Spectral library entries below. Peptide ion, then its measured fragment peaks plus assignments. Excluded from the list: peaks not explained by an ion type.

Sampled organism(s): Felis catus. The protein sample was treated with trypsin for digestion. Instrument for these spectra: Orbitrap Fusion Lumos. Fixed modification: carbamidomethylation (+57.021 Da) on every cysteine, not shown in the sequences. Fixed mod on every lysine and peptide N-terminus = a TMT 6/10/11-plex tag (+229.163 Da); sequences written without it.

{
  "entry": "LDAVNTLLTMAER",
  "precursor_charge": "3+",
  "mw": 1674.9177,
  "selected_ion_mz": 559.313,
  "peaks": [[843.475,23,"b6"],[742.429,56,"b5"],[720.371,67,"y6"],[628.387,81,"b4"],[607.287,63,"y5"],[529.318,74,"b3"],[506.242,15,"y4"],[458.282,36,"b2"],[430.288,16,"a2"],[343.255,32,"b1"],[315.259,19,"a1"],[230.170,100,"whole tag"],[175.118,25,"y1"],[158.092,11,"y1-17"],[104.052,7,"M immonium"]]
}
P(correct): 0.99

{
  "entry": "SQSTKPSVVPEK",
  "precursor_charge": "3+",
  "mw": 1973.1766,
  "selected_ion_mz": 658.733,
  "peaks": [[1372.820,10,"b9"],[1273.747,5,"b8"],[990.596,8,"b5"],[984.591,30,"y7"],[887.535,5,"y6"],[799.965,5,"b11(2+)"],[701.439,18,"y4"],[686.914,49,"b9(2+)"],[671.432,5,"y8(2+)"],[652.730,6,"precursor-18(3+)"],[637.380,41,"b8(2+)"],[633.342,5,"b4"],[628.373,6,"b8-18(2+)"],[602.370,100,"y3"],[587.844,29,"b7(2+)"],[532.293,5,"b3"],[495.802,30,"b5(2+)"],[445.256,5,"b2"],[376.275,22,"y1"],[317.201,8,"b1"],[230.170,59,"whole tag"]]
}
P(correct): 0.99

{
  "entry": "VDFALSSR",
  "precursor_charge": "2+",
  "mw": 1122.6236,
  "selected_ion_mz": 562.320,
  "peaks": [[862.487,22,"b6"],[844.476,10,"b6-18"],[795.398,31,"y7"],[775.454,39,"b5"],[747.456,10,"a5"],[680.372,57,"y6"],[662.370,62,"b4"],[634.375,12,"a4"],[591.332,20,"b3"],[553.312,26,"precursor-18(2+)"],[533.302,8,"y5"],[444.265,37,"b2"],[334.138,5,"int DFA"],[332.156,11,"y3-17"],[329.238,18,"b1"],[301.243,17,"a1"],[262.149,5,"y2"],[245.124,15,"y2-17"],[230.170,100,"whole tag"],[175.118,27,"y1"],[158.092,12,"y1-17"],[120.080,13,"F immonium"]]
}
P(correct): 0.99

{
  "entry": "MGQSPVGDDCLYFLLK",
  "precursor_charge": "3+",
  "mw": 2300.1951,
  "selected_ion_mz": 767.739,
  "peaks": [[1552.698,4,"b12"],[1389.632,23,"b11"],[1361.633,7,"a11"],[1276.548,31,"b10"],[1248.554,8,"a10"],[1116.517,25,"b9"],[1025.657,5,"y6"],[1001.491,17,"b8"],[912.575,36,"y5"],[886.465,12,"b7"],[829.443,63,"b6"],[801.449,11,"a6"],[749.512,65,"y4"],[644.236,3,"int PVGDDC"],[633.322,61,"b4"],[615.312,14,"b4-18"],[605.328,6,"a4"],[602.443,59,"y3"],[546.291,23,"b3"],[518.296,3,"a3"],[489.360,100,"y2"],[484.203,8,"int PVGDD"],[448.113,4,"int GDDC"],[424.223,3,"int LYF"],[418.231,4,"b2"],[376.275,77,"y1"],[369.177,8,"int PVGD"],[361.210,5,"b1"],[311.138,6,"int YF"],[288.082,5,"int GDD"],[283.144,10,"int YF-28"],[276.064,3,"int DC"],[230.170,14,"whole tag"],[173.055,3,"int GD"],[136.075,29,"Y immonium"],[133.043,6,"C(cam) immonium"],[120.080,12,"F immonium"]]
}
P(correct): 0.99